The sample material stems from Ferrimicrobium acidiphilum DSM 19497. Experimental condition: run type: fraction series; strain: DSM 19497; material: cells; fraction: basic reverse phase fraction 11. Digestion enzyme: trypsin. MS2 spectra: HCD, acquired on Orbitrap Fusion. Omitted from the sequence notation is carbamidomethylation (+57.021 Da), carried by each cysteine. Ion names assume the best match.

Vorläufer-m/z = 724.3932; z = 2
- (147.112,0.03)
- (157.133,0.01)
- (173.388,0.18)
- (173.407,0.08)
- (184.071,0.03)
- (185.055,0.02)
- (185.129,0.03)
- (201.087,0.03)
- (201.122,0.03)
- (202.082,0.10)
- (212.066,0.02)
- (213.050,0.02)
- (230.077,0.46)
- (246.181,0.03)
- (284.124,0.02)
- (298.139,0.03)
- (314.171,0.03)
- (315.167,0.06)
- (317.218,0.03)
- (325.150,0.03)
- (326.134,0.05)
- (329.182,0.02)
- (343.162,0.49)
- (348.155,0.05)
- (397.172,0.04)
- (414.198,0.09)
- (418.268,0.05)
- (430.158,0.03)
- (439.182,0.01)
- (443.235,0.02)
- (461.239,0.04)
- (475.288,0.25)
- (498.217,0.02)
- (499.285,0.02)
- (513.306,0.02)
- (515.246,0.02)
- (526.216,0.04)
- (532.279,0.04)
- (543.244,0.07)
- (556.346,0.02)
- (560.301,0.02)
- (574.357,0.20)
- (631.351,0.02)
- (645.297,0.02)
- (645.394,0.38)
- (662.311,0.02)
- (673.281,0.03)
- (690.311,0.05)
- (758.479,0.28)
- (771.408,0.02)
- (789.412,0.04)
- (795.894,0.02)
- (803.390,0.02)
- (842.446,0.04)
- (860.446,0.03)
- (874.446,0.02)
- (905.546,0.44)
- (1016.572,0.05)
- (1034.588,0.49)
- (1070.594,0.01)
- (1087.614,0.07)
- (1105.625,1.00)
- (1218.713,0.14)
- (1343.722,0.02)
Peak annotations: [(147.11, "y1"), (157.13, "internal IA-CO"), (185.13, "internal IA"), (201.09, "internal AE"), (202.08, "a2"), (212.07, "b2-H2O"), (213.05, "b2-NH3"), (230.08, "b2"), (246.18, "y2"), (314.17, "internal IAE"), (315.17, "a3"), (317.22, "y3"), (325.15, "b3-H2O"), (326.13, "b3-NH3"), (329.18, "internal AVGT"), (343.16, "b3"), (348.16, "internal AEF"), (397.17, "b4-NH3"), (414.20, "b4"), (418.27, "y4"), (461.24, "internal IAEF"), (475.29, "y5"), (515.25, "a5"), (526.22, "b5-NH3"), (543.24, "b5"), (556.35, "y6-H2O"), (574.36, "y6"), (645.39, "y7"), (662.31, "a6"), (673.28, "b6-NH3"), (690.31, "b6"), (758.48, "y8"), (803.39, "b7"), (905.55, "y9"), (1016.57, "y10-H2O"), (1034.59, "y10"), (1087.61, "y11-H2O"), (1105.63, "y11"), (1218.71, "y12")]
Best match: NDIAEFIAVGTAVK (confident, 99%)
Modifications: none
Matched intensity: 87%
Backbone bonds with an ion: 12 of 13
Precursor neutral mass: 1446.772 Da
Specificity: one end was not made by the enzyme